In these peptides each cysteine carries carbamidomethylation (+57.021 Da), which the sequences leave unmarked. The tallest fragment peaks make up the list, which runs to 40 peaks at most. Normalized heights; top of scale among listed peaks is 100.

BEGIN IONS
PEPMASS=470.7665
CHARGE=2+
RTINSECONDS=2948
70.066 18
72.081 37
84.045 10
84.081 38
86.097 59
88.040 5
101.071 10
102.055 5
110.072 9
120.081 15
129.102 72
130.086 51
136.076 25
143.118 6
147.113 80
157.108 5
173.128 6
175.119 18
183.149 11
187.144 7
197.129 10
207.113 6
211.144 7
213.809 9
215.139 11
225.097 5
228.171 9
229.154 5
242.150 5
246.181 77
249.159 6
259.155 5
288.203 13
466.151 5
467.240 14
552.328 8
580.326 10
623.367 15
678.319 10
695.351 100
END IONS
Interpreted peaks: 147.113 y(1) | 246.181 y(2) | 467.240 b(3) | 580.326 b(4) | 695.351 b(5) | 129.102 y(1)-H2O | 130.086 y(1)-NH3 | 228.171 y(2)-H2O | 229.154 y(2)-NH3 | 678.319 b(5)-NH3 | 552.328 a(4) | 72.081 imm. V | 84.081 imm. K-NH3 | 86.097 imm. L/I | 88.040 imm. D | 120.081 imm. F | 136.076 imm. Y
Peptide call: RFYLDVK, firm
Modified residues: none; Theoretical neutral mass: 939.5178 Da; Backbone bonds with an ion: 4 of 6

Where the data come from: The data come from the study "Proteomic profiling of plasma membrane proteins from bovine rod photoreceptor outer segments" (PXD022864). The study's record names Bos taurus and Mus musculus. Experimental condition: material: retina serial section; section number: 6. Enzyme used for proteolysis: trypsin. Instrument = Q Exactive HF; fragmentation = HCD.